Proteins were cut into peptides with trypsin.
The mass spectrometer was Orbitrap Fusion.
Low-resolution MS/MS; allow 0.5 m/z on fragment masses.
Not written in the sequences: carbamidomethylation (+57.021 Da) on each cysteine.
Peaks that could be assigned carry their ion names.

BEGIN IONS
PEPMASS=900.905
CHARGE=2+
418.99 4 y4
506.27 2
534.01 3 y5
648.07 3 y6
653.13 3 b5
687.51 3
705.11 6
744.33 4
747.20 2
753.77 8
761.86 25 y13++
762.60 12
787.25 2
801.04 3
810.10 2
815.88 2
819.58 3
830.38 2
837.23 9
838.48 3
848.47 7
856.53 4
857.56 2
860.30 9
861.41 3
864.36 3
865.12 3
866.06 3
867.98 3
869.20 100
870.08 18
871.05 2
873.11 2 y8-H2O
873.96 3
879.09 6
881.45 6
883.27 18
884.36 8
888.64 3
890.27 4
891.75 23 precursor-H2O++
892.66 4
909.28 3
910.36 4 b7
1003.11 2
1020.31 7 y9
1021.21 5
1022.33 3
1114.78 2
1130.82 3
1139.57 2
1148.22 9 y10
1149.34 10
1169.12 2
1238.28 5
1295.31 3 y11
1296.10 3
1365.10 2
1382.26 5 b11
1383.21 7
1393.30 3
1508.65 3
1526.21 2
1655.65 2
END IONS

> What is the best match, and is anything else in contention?
YDLNFKEENNDGSQK, probability 99%

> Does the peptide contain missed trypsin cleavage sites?
1 skipped, after K6.

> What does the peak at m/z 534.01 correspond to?
That peak, m/z 534.01, is y5: the last 5 residues (DGSQK), charge 1+.

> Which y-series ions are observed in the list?
y4, y5, y6, y9, y10, y11 and y13.

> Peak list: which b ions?
b5, b7 and b11.